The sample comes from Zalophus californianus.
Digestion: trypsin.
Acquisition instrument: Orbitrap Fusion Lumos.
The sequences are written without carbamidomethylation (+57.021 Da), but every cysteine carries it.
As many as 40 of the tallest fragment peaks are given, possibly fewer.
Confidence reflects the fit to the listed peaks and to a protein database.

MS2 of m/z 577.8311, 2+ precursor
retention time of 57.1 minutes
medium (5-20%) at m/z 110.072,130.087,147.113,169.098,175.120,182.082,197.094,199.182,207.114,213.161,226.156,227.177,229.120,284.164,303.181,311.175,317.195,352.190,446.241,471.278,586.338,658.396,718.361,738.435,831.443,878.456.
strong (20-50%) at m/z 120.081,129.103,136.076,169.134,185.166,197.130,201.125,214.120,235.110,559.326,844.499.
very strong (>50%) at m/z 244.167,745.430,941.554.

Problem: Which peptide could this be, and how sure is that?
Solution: VNPVSVLEAAR
Match confidence: high, 99%

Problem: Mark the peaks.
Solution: y1 at 175.12; b2-NH3 at 197.09; b2 at 214.12; int PVS at 284.16; b3 at 311.18; y3 at 317.20; y4 at 446.24; y9++ at 471.28; y5 at 559.33; y6 at 658.40; y7 at 745.43; y8 at 844.50; y9 at 941.55

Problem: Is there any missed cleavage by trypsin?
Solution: Missed sites: 0.

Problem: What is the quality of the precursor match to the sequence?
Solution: The m/z calculates to 577.8300, so the error is +1.8 ppm.